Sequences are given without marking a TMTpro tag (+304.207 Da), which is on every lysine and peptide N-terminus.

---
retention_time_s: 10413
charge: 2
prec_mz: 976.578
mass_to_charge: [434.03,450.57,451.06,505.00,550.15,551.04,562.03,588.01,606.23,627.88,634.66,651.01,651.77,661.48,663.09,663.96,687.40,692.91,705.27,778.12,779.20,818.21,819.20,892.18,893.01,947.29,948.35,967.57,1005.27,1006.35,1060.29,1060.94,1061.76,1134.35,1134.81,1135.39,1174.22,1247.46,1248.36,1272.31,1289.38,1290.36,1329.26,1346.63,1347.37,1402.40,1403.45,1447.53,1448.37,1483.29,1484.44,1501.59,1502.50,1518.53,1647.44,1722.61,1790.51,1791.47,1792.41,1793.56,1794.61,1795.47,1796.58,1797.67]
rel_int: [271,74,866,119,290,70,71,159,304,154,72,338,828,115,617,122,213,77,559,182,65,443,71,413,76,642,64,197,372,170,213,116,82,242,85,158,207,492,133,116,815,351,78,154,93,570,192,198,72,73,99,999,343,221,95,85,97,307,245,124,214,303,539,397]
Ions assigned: y1 +K 451.06, y2 +V 550.15, y3 +L 663.09, y4 +D 778.12, y5 +N 892.18, y6 +L 1005.27, y7 +E 1134.35, y8 +L 1247.46, y9 +V 1346.63, y10 +T 1447.53, y11 +A 1518.53, b1 +E 434.03, b2 +A 505.00, b3 +T 606.23, b4 +V 705.27, b5 +L 818.21, b6 +E 947.29, b7 +L 1060.29, b9 +ND 1289.38, b10 +L 1402.40, b11 +V 1501.59, b3-H2O 588.01, b9-NH3 1272.31, p-H2O++ 967.57, y2 M+1 551.04, y3 M+1 663.96, y4 M+1 779.20, b5 M+1 819.20, y5 M+1 893.01, b6 M+1 948.35, y6 M+1 1006.35, y8 M+1 1248.36, b9 M+1 1290.36, b10 M+1 1403.45, y10 M+1 1448.37, b11 M+1 1502.50
Best hit: EATVLELNDLVK (confident, 99%)
Elemental formula: C75[13C]14H152N16[15N]4O27
Calculated mass: 1951.1487 Da
Explained intensity: 68%
Cleavages seen: 11 of 11
Neutral mass: 1951.141 Da

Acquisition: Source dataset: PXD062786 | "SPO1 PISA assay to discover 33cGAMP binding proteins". Taxon: Bacillus phage SPO1. The sample: material: phage-infected cell lysate; extract: soluble protein after heat treatment (PISA); multiplexed conditions: buffer control, 3′3′-cGAMP 200 µM, 3′3′-cGG 200 µM; heat gradient 48–58 °C. Cleavage enzyme: trypsin. Precursors were fragmented using CID; instrument: Orbitrap Eclipse. Fragment m/z values are accurate only to about 0.5.